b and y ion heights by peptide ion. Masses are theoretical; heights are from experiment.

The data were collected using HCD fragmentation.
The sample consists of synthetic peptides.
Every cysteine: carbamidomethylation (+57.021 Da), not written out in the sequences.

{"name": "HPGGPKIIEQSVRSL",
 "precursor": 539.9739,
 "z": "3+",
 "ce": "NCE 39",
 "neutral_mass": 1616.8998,
 "peak_list": {"110.071": [9999, "imm H"], "132.102": [700, "y1"], "219.134": [300, "y2"], "235.119": [4199, "b2"], "287.658": [300, "b6^2+"], "292.140": [200, "b3"], "344.200": [500, "b7^2+"], "349.162": [1300, "b4"], "375.235": [700, "y3"], "446.215": [600, "b5"], "474.303": [700, "y4"], "561.336": [2800, "y5"], "574.310": [800, "b6"], "687.394": [300, "b7"], "689.394": [3401, "y6"], "692.401": [400, "y13^2+"], "740.928": [1000, "y14^2+"], "818.437": [4899, "y7"], "931.521": [3501, "y8"], "1044.605": [1300, "y9"], "1172.700": [300, "y10"], "1269.753": [100, "y11"]}}

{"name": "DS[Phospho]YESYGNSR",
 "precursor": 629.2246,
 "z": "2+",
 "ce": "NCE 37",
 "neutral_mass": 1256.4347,
 "peak_list": {"175.119": [900, "y1"], "262.151": [700, "y2"], "283.033": [300, "b2"], "376.194": [400, "y3"], "433.215": [4199, "y4"], "596.279": [3501, "y5"], "683.311": [9999, "y6"], "812.353": [6201, "y7"], "975.417": [500, "y8"]}}

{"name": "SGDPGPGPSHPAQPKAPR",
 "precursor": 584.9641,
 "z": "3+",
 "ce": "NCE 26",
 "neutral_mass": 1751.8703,
 "peak_list": {"145.061": [555, "b2"], "260.088": [3332, "b3"], "357.140": [555, "b4"], "414.162": [2222, "b5"], "432.756": [1666, "y8^2+"], "568.357": [1111, "y5"], "593.328": [2222, "y11^2+"], "621.839": [1666, "y12^2+"], "670.365": [9999, "y13^2+"], "698.876": [6108, "y14^2+"], "747.402": [8331, "y15^2+"]}}

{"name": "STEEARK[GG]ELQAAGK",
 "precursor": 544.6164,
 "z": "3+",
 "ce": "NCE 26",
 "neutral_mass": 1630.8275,
 "peak_list": {"147.113": [100, "y1"], "189.087": [1600, "b2"], "204.134": [300, "y2"], "275.171": [100, "y3"], "318.130": [100, "b3"], "346.208": [300, "y4"], "458.728": [200, "b7^2+"], "474.267": [400, "y5"], "523.249": [300, "b8^2+"], "557.820": [300, "y9^2+"], "579.791": [100, "b9^2+"], "587.351": [500, "y6"], "593.339": [1400, "y10^2+"], "643.820": [200, "b10^2+"], "657.860": [3200, "y11^2+"], "714.857": [100, "b12^2+"], "716.394": [200, "y7"], "722.381": [9999, "y12^2+"], "772.905": [800, "y13^2+"]}}